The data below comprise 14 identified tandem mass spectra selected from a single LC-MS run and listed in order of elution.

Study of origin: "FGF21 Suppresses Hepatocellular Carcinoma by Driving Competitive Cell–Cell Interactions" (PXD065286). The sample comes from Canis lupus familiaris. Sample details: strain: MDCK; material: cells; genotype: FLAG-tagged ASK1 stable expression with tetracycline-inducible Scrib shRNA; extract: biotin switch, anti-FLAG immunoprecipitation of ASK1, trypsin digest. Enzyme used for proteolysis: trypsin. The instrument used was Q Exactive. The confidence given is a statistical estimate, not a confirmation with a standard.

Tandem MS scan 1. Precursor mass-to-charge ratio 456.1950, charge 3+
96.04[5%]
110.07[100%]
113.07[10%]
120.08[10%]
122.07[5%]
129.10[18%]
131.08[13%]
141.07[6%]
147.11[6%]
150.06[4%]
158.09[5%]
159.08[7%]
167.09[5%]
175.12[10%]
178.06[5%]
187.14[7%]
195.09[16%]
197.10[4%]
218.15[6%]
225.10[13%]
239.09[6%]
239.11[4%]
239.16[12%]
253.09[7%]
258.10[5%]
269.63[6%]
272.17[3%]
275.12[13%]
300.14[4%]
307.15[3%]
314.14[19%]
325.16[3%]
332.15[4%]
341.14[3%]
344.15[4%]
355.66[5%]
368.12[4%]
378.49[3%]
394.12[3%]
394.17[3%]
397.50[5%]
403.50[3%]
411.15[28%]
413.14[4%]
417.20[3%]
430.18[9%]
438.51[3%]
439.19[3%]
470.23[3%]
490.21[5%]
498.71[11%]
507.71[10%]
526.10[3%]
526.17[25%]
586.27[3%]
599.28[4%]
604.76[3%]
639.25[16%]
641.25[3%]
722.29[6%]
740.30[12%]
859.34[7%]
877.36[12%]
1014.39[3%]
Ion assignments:
* 175.12 = y(1) +R
* 411.15 = y(3) +SC[+45.9877]
* 526.17 = y(4) +D
* 639.25 = y(5) +L
* 740.30 = y(6) +T
* 877.36 = y(7) +H
* 439.19 = y(7)^2
* 507.71 = y(8)^2 +H
* 604.76 = y(10)^2 +GH
* 403.50 = y(10)^3
* 159.08 = b(2) +GT
* 490.21 = b(5) +GHH
* 314.14 = b(6)^2 +H
* 158.09 = y(1)-NH3
* 394.12 = y(3)-NH3
* 722.29 = y(6)-H2O
* 859.34 = y(7)-H2O
* 430.18 = y(7)-H2O^2
* 498.71 = y(8)-H2O^2
* 141.07 = b(2)-H2O
* 355.66 = b(7)-H2O^2
* 131.08 = a(2)
* 167.09 = internal GH-CO
* 195.09 = internal GH
* 239.11 = internal HT
* 275.12 = internal HH
* 332.15 = internal GHH
* 417.20 = internal TLDS
* 110.07 = H immonium
Proposed peptide: GTGHHHTLDSC[+45.9877]R (prob. 90%)

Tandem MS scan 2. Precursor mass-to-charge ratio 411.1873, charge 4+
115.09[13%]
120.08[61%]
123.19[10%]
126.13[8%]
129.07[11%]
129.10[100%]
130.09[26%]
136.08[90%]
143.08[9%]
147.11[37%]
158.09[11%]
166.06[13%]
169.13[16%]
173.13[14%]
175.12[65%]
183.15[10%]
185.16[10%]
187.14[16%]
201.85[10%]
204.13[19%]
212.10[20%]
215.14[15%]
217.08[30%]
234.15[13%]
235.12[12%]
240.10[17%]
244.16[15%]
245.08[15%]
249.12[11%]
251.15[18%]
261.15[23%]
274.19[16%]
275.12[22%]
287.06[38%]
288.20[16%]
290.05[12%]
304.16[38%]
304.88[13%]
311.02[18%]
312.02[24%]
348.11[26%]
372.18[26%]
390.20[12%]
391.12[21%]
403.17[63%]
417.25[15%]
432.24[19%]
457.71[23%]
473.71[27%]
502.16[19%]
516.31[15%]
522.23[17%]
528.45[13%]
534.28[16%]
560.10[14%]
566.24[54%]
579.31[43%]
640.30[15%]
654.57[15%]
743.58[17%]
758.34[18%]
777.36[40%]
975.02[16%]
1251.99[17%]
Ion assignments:
* 147.11 = y(1) +K
* 204.13 = y(2) +G
* 261.15 = y(3) +G
* 390.20 = y(4) +E
* 640.30 = y(6) +SY
* 777.36 = y(7) +H
* 457.71 = y(8)^2 +H
* 287.06 = b(2) +HC[+45.9877]
* 502.16 = b(4) +SQ
* 129.10 = y(1)-H2O
* 130.09 = y(1)-NH3
* 372.18 = y(4)-H2O
* 136.08 = Y immonium
Proposed peptide: HC[+45.9877]SQLIHHSYEGGK (prob. 90%)

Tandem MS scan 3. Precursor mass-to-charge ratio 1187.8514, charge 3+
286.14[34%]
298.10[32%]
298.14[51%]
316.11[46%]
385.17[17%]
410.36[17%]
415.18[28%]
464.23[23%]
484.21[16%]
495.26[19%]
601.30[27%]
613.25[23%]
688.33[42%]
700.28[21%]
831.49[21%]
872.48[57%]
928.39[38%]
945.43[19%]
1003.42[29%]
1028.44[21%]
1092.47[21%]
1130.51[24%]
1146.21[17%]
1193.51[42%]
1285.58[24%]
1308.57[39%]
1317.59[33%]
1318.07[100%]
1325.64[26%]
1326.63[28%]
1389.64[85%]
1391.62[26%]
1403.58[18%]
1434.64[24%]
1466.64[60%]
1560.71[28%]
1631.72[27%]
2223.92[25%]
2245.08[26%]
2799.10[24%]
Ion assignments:
* 464.23 = y(4)
* 601.30 = y(5) +H
* 688.33 = y(6) +S
* 945.43 = y(8) +QE
* 1092.47 = y(9) +M[Oxidation]
* 1193.51 = y(10) +T
* 1389.64 = y(12) +PV
* 1560.71 = y(14) +GN
* 1631.72 = y(15) +A
* 1317.59 = y(26)^2
* 286.14 = b(3) +VEG
* 415.18 = b(4) +E
* 928.39 = b(9)
* 1325.64 = y(12)-CH4SO
* 1308.57 = y(26)-H2O^2
* 613.25 = b(6)-H2O
* 298.10 = internal EGE-H2O
* 298.14 = internal PAE
* 316.11 = internal EGE
* 385.17 = internal ESPA
Proposed peptide: VEGEESPAEPAATATSSNSDAGNPVTM[Oxidation]QESHTESK (prob. 90%)

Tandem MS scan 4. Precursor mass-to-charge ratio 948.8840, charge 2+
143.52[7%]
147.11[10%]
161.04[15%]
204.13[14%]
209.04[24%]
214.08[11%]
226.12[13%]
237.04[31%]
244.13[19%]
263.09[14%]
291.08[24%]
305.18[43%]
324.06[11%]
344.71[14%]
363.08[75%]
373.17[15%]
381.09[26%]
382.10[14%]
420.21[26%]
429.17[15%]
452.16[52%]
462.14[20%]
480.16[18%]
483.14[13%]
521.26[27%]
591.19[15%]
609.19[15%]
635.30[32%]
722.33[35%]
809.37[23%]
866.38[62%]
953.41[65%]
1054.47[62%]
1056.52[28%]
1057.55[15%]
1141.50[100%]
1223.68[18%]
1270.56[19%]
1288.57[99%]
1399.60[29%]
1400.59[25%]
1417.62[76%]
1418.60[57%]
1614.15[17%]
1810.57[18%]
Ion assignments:
* 147.11 = y(1) +K
* 204.13 = y(2) +G
* 305.18 = y(3) +T
* 420.21 = y(4) +D
* 521.26 = y(5) +T
* 635.30 = y(6) +N
* 722.33 = y(7) +S
* 809.37 = y(8) +S
* 866.38 = y(9) +G
* 953.41 = y(10) +S
* 1054.47 = y(11) +T
* 1141.50 = y(12) +S
* 1288.57 = y(13) +F
* 1417.62 = y(14) +E
* 237.04 = b(2) +SC[+45.9877]
* 324.06 = b(3) +S
* 381.09 = b(4) +G
* 480.16 = b(5) +V
* 1270.56 = y(13)-H2O
* 1399.60 = y(14)-H2O
* 1400.59 = y(14)-NH3
* 363.08 = b(4)-H2O
* 462.14 = b(5)-H2O
* 591.19 = b(6)-H2O
* 209.04 = a(2)
* 452.16 = a(5)
* 226.12 = internal SGV-H2O
* 244.13 = internal SGV
* 373.17 = internal SGVE
Proposed peptide: SC[+45.9877]SGVEFSTSGSSNTDTGK (prob. 90%)

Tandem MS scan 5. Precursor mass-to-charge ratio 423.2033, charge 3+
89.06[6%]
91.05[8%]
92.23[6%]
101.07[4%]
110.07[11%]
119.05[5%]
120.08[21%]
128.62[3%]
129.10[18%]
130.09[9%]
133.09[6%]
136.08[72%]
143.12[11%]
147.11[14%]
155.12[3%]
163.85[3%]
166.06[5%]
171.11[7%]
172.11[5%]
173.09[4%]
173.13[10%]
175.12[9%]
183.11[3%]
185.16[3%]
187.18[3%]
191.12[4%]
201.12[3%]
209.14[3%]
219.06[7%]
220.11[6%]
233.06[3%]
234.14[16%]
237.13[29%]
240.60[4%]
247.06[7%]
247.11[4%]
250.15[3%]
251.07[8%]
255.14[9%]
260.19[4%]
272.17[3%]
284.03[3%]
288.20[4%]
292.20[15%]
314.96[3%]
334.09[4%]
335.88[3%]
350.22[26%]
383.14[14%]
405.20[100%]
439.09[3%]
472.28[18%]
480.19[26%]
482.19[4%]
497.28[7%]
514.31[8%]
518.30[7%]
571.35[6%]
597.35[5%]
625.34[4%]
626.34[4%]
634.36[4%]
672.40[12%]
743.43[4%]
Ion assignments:
* 147.11 = y(1) +K
* 234.14 = y(2) +S
* 383.14 = y(3) +C[+45.9877]
* 480.19 = y(4) +P
* 240.60 = y(4)^2
* 237.13 = b(2) +VH
* 350.22 = b(3) +L
* 497.28 = b(4) +F
* 625.34 = b(5) +Q
* 129.10 = y(1)-H2O
* 130.09 = y(1)-NH3
* 209.14 = a(2)
* 597.35 = a(5)
* 334.09 = internal PC[+45.9877]S
* 101.07 = Q immonium
* 110.07 = H immonium
* 120.08 = F immonium
* 136.08 = Y immonium
Proposed peptide: VHLFQYPC[+45.9877]SK (prob. 90%)

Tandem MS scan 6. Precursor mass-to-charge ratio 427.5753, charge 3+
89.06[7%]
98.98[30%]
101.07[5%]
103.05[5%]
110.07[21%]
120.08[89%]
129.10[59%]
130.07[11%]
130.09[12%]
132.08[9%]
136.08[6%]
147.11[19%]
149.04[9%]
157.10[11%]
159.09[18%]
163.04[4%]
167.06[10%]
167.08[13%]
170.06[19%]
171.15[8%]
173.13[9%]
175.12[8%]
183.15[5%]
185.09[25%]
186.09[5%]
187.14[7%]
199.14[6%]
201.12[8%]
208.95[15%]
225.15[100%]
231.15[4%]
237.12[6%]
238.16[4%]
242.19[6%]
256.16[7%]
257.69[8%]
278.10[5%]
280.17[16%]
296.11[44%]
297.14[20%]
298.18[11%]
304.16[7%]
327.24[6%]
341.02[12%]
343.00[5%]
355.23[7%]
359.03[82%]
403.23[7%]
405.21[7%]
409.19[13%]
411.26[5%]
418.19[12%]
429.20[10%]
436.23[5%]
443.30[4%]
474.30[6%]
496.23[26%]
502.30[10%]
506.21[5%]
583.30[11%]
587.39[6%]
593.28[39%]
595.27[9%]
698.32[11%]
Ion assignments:
* 147.11 = y(1) +K
* 296.11 = y(2) +C[+45.9877]
* 409.19 = y(3) +I
* 496.23 = y(4) +S
* 593.28 = y(5) +P
* 297.14 = y(5)^2
* 242.19 = b(2) +IK
* 587.39 = b(5) +VVF
* 129.10 = y(1)-H2O
* 130.09 = y(1)-NH3
* 278.10 = y(2)-H2O
* 280.17 = internal PSI-H2O
* 298.18 = internal PSI
* 327.24 = internal KVV
* 474.30 = internal KVVF
* 120.08 = F immonium
Proposed peptide: IKVVFTPSIC[+45.9877]K (prob. 90%)

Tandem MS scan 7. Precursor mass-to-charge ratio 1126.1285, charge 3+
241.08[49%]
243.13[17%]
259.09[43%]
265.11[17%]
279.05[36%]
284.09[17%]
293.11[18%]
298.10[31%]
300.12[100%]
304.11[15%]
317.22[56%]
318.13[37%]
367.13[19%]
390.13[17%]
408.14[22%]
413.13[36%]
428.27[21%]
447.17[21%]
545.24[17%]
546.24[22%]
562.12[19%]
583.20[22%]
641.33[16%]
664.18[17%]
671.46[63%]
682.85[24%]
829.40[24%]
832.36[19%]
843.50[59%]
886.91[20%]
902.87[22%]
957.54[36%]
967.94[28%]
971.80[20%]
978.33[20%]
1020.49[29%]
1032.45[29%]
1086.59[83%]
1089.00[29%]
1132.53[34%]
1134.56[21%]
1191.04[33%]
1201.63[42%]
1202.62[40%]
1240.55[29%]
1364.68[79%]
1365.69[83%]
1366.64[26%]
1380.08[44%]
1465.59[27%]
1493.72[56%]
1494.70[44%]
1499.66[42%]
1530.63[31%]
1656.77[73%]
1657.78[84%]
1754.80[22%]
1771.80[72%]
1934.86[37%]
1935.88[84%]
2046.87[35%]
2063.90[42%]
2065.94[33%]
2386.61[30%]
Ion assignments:
* 317.22 = y(3) +LGK
* 671.46 = y(6) +RVV
* 843.50 = y(8) +GD
* 957.54 = y(9) +N
* 1086.59 = y(10) +E
* 1201.63 = y(11) +D
* 1364.68 = y(12) +Y
* 682.85 = y(12)^2
* 1493.72 = y(13) +E
* 1656.77 = y(14) +Y
* 1771.80 = y(15) +D
* 1934.86 = y(16) +Y
* 967.94 = y(16)^2
* 2063.90 = y(17) +E
* 1032.45 = y(17)^2
* 1089.00 = y(18)^2 +L
* 1132.53 = y(19)^2 +S
* 1240.55 = y(21)^2 +TD
* 1465.59 = y(25)^2
* 318.13 = b(3) +STE
* 447.17 = b(4) +E
* 1754.80 = y(15)-NH3
* 2046.87 = y(17)-NH3
* 300.12 = b(3)-H2O
* 241.08 = internal EE-H2O
* 243.13 = internal LE
* 259.09 = internal EE
* 279.05 = internal C[+45.9877]E
* 293.11 = internal EY
* 304.11 = internal TDS
* 390.13 = internal EYD-H2O
* 408.14 = internal EYD
* 1365.69 = y(12) 13C
* 1657.78 = y(14) 13C
* 1935.88 = y(16) 13C
Proposed peptide: STEEGDC[+45.9877]ETDSLEYDYEYDENGDRVVLGK (prob. 90%)

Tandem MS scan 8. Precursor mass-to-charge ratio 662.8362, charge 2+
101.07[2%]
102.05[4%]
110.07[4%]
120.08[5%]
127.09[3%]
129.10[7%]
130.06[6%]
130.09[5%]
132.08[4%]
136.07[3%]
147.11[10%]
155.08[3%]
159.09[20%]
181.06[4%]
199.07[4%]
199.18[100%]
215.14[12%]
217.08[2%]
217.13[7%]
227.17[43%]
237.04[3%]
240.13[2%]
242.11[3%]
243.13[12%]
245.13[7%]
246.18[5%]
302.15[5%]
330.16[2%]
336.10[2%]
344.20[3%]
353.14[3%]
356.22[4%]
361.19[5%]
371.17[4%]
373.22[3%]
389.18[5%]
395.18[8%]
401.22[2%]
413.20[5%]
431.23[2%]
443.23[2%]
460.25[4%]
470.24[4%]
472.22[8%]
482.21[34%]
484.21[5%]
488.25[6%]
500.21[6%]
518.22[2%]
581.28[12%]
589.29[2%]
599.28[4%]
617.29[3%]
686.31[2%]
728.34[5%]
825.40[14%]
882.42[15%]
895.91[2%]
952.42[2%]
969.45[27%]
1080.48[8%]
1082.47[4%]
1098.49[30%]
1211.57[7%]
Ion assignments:
* 147.11 = y(1) +K
* 246.18 = y(2) +V
* 395.18 = y(3) +C[+45.9877]
* 482.21 = y(4) +S
* 581.28 = y(5) +V
* 728.34 = y(6) +F
* 825.40 = y(7) +P
* 413.20 = y(7)^2
* 882.42 = y(8) +G
* 969.45 = y(9) +S
* 1098.49 = y(10) +E
* 1211.57 = y(11) +L
* 227.17 = b(2) +IL
* 356.22 = b(3) +E
* 129.10 = y(1)-H2O
* 130.09 = y(1)-NH3
* 952.42 = y(9)-NH3
* 1080.48 = y(10)-H2O
* 199.18 = a(2)
* 127.09 = internal GP-CO
* 155.08 = internal GP
* 199.07 = internal ES-H2O
* 215.14 = internal LE-CO
* 217.08 = internal ES
* 217.13 = internal PF-CO
* 237.04 = internal SC[+45.9877]
* 242.11 = internal SGP
* 243.13 = internal LE
* 245.13 = internal PF
* 302.15 = internal GPF
* 330.16 = internal LES
* 336.10 = internal VSC[+45.9877]
* 344.20 = internal PFV
* 389.18 = internal SGPF
* 401.22 = internal GPFV
* 431.23 = internal PFVS
* 102.05 = E immonium
* 120.08 = F immonium
Proposed peptide: ILESGPFVSC[+45.9877]VK (prob. 90%)

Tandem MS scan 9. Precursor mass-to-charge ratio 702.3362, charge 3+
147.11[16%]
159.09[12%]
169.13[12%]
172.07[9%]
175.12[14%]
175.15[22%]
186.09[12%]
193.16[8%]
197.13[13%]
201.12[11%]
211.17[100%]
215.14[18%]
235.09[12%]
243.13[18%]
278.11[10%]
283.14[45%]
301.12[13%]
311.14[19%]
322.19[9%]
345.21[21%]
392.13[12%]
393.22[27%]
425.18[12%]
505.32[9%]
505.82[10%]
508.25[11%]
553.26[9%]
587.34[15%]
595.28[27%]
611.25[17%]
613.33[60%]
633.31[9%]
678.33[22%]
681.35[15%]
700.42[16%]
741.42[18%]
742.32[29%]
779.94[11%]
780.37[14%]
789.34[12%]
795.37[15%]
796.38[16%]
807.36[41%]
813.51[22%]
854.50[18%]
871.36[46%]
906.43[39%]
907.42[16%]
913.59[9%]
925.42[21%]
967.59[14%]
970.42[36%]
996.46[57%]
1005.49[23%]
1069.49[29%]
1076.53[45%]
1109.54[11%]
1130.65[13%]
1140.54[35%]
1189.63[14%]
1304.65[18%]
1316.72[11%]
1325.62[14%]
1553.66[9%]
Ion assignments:
* 147.11 = y(1) +K
* 553.26 = y(4) +ENY
* 681.35 = y(5) +K
* 796.38 = y(6) +D
* 925.42 = y(7) +E
* 1325.62 = y(11)
* 633.31 = b(5)
* 780.37 = b(6) +F
* 996.46 = b(8) +SE
* 1109.54 = b(9) +L
* 907.42 = y(7)-H2O
Proposed peptide: KC[+45.9877]LELFSELAEDKENYK (prob. 90%)

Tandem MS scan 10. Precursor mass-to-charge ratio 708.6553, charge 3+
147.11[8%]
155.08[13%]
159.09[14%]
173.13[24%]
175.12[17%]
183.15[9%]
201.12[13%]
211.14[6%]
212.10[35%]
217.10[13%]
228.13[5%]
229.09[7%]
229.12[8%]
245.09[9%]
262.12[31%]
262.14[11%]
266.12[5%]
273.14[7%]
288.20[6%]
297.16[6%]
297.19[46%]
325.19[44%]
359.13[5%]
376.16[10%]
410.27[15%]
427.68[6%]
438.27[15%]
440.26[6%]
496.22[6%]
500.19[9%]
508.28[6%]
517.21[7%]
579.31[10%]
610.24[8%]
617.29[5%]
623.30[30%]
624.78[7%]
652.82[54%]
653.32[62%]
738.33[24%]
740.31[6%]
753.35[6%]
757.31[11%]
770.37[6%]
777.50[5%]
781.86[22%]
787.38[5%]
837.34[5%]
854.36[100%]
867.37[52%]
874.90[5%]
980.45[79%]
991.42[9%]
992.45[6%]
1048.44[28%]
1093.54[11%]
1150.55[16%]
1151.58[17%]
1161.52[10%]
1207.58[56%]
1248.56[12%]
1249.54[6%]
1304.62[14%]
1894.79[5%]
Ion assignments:
* 175.12 = y(1) +R
* 610.24 = y(6)
* 757.31 = y(7) +F
* 854.36 = y(8) +P
* 427.68 = y(8)^2
* 991.42 = y(9) +H
* 496.22 = y(9)^2
* 1048.44 = y(10) +G
* 1161.52 = y(11) +L
* 1248.56 = y(12) +S
* 624.78 = y(12)^2
* 753.35 = y(15)^2 +GSL
* 781.86 = y(16)^2 +G
* 874.90 = y(17)^2 +W
* 262.12 = b(2) +FN
* 376.16 = b(3) +N
* 837.34 = y(8)-NH3
* 245.09 = b(2)-NH3
* 359.13 = b(3)-NH3
* 159.09 = W immonium
Proposed peptide: FNNWGGSLSLGHPFGATGC[+45.9877]R (prob. 90%)

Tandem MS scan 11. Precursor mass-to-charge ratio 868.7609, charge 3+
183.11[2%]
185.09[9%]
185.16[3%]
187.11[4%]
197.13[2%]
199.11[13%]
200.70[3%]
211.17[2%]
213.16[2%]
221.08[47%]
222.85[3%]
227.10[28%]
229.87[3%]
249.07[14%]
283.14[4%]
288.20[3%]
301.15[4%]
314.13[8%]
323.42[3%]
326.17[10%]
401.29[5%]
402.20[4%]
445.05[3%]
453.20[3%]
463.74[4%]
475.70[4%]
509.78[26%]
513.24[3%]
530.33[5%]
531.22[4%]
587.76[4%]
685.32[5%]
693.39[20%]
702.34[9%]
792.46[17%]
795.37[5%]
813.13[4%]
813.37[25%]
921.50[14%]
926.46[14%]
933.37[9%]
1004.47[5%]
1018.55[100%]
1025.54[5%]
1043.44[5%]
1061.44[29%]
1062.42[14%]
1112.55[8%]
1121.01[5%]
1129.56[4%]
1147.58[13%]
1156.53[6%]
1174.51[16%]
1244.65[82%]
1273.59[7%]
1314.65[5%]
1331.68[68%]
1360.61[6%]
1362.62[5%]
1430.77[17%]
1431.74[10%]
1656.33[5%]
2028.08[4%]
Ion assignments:
* 288.20 = y(2) +LR
* 401.29 = y(3) +I
* 530.33 = y(4) +E
* 693.39 = y(5) +Y
* 792.46 = y(6) +V
* 921.50 = y(7) +E
* 1018.55 = y(8) +P
* 509.78 = y(8)^2
* 1147.58 = y(9) +E
* 1244.65 = y(10) +P
* 1331.68 = y(11) +S
* 1430.77 = y(12) +V
* 249.07 = b(2) +C[+45.9877]V
* 933.37 = b(9)
* 1061.44 = b(10) +Q
* 531.22 = b(10)^2
* 1174.51 = b(11) +L
* 587.76 = b(11)^2
* 1273.59 = b(12) +V
* 1360.61 = b(13) +S
* 1314.65 = y(11)-NH3
* 1043.44 = b(10)-H2O
* 1156.53 = b(11)-H2O
* 221.08 = a(2)
* 185.09 = internal SP
* 185.16 = internal LV-CO
* 187.11 = internal VS
* 199.11 = internal PT
* 213.16 = internal LV
* 227.10 = internal PE
* 301.15 = internal DGK
* 314.13 = internal SPE
* 326.17 = internal PEV
Proposed peptide: C[+45.9877]VDGKGPTEQLVSPEPEVYEILR (prob. 90%)

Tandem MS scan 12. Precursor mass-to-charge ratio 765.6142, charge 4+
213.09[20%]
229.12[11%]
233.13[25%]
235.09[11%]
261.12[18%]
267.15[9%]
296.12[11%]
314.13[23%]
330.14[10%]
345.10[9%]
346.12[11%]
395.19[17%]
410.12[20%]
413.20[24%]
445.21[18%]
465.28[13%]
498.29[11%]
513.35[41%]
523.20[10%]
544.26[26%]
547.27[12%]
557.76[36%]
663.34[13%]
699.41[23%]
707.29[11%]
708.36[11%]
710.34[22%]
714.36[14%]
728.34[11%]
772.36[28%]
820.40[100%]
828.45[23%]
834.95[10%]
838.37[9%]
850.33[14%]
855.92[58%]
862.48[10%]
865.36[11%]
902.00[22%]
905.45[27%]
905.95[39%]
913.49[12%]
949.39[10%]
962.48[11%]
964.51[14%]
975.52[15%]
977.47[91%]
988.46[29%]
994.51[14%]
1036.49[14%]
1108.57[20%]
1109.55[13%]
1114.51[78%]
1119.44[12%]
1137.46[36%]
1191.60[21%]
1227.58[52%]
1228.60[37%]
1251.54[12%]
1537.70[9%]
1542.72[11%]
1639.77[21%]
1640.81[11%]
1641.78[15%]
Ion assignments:
* 513.35 = y(4)
* 699.41 = y(6) +GE
* 828.45 = y(7) +E
* 1114.51 = y(9) +HC[+45.9877]
* 557.76 = y(9)^2
* 1227.58 = y(10) +I
* 714.36 = y(12)^2 +TV
* 1542.72 = y(13) +D
* 1639.77 = y(14) +P
* 820.40 = y(14)^2
* 547.27 = y(14)^3
* 855.92 = y(15)^2 +A
* 905.45 = y(16)^2 +V
* 1036.49 = y(18)^2 +C[+45.9877]I
* 544.26 = b(5)
* 728.34 = b(7) +PS
* 988.46 = b(9) +PY
* 1137.46 = b(10) +C[+45.9877]
* 710.34 = b(7)-H2O
* 1119.44 = b(10)-H2O
* 213.09 = internal DP
* 229.12 = internal VE
* 233.13 = internal PY-CO
* 261.12 = internal PY
* 296.12 = internal TDP-H2O
* 314.13 = internal TDP
* 346.12 = internal ETD
* 410.12 = internal PYC[+45.9877]
* 413.20 = internal PDTV
* 445.21 = internal PSPY
* 523.20 = internal PYC[+45.9877]I
* 663.34 = internal PDTVIH
* 707.29 = internal PSPYC[+45.9877]I
* 905.95 = y(16)^2 13C
Proposed peptide: VVETDPSPYC[+45.9877]IVAPDTVIHC[+45.9877]EGEPIKR (prob. 90%)

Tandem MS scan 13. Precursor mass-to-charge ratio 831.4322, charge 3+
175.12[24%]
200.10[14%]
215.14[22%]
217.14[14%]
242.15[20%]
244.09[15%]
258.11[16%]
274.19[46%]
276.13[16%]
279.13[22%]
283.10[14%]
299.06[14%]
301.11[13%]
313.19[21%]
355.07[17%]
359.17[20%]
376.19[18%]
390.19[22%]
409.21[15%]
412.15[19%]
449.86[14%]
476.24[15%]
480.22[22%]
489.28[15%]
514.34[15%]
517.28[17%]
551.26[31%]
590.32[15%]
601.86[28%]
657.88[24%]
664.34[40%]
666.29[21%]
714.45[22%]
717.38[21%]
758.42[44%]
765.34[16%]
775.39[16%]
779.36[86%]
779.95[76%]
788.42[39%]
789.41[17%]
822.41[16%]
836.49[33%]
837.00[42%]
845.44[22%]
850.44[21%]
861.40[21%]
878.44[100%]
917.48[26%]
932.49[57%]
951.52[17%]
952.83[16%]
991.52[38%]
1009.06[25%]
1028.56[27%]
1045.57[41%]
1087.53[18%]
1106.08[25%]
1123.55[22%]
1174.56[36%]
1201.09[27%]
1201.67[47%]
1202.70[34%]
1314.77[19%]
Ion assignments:
* 175.12 = y(1) +R
* 274.19 = y(2) +V
* 476.24 = y(4) +SD
* 717.38 = y(6) +QL
* 788.42 = y(7) +A
* 917.48 = y(8) +E
* 276.13 = b(3) +FGA
* 517.28 = b(5) +QL
* 1028.56 = b(10)
* 1174.56 = y(11)-CH4SO
Proposed peptide: FGAQLAQIQALISSM[Oxidation]EAQLSDVR (prob. 90%)

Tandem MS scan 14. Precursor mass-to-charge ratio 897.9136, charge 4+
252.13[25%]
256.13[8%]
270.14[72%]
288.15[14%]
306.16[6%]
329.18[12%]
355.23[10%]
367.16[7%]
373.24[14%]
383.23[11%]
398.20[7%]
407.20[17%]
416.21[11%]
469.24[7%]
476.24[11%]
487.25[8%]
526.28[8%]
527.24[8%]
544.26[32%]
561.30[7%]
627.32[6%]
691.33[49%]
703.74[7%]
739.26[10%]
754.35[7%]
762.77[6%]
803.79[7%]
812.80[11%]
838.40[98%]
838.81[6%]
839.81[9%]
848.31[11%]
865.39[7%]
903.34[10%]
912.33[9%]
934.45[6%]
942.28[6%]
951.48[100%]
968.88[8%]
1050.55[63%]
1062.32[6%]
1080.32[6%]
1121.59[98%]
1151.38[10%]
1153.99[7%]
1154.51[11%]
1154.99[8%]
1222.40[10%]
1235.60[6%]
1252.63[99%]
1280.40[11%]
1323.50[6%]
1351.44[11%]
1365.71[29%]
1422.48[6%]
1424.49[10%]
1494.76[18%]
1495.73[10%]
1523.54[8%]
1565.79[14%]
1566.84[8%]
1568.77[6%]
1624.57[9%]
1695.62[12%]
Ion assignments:
* 306.16 = y(2) +MR
* 407.20 = y(3) +T
* 544.26 = y(4) +H
* 691.33 = y(5) +F
* 838.40 = y(6) +F
* 951.48 = y(7) +L
* 476.24 = y(7)^2
* 1050.55 = y(8) +V
* 1121.59 = y(9) +A
* 561.30 = y(9)^2
* 1252.63 = y(10) +M
* 1365.71 = y(11) +I
* 1494.76 = y(12) +E
* 1565.79 = y(13) +A
* 1153.99 = y(20)^2
* 288.15 = b(3) +ISS
* 934.45 = y(7)-NH3
* 1235.60 = y(10)-NH3
* 270.14 = b(3)-H2O
* 383.23 = b(4)-H2O
* 329.18 = internal SIQ
* 416.21 = internal SSIQ
Proposed peptide: ISSIQATTAAGSGHPTSC[+45.9877]C[+45.9877]SAAEIMAVLFFHTMR (prob. 90%)